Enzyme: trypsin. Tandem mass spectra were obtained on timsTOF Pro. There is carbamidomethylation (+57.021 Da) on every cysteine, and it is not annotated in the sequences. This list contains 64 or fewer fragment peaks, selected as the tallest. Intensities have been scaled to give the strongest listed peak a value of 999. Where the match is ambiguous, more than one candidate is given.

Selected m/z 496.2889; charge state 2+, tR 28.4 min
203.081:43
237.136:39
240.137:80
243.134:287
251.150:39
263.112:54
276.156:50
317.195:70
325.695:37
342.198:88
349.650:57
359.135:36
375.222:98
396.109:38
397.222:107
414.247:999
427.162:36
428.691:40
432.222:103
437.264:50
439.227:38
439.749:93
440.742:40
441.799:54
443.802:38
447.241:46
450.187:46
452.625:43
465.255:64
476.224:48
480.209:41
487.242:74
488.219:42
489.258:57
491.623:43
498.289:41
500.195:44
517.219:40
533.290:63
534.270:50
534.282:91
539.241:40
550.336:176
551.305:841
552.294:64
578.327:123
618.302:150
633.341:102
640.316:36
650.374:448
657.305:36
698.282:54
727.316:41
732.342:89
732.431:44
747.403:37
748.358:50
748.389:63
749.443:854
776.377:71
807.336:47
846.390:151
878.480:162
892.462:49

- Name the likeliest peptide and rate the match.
  LEVVHPAAR
Assignment confidence: 99%
Next best: none

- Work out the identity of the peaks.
  237.136 → internal VH
243.134 → b2
276.156 → y5^2
317.195 → y3
325.695 → y6^2
342.198 → b3
375.222 → y7^2
397.222 → y4-NH3
414.247 → y4
439.749 → y8^2
534.282 → y5-NH3
550.336 → a5
551.305 → y5
578.327 → b5
633.341 → y6-NH3
650.374 → y6
749.443 → y7
878.480 → y8

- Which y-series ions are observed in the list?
  y3, y4, y5, y6, y7 and y8.

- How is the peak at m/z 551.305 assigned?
  Assignment for m/z 551.305: y5, i.e. the last 5 residues (HPAAR), charge 1+.

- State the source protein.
  T-complex protein 1 subunit eta (XAT740_LOCUS27253, A0A815B8G1, Adineta ricciae), residues 469 to 477 (not unique: other genes encoding it, 3).

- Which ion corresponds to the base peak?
  That's y4 at m/z 414.247, in other words the last 4 residues (PAAR), charge 1+.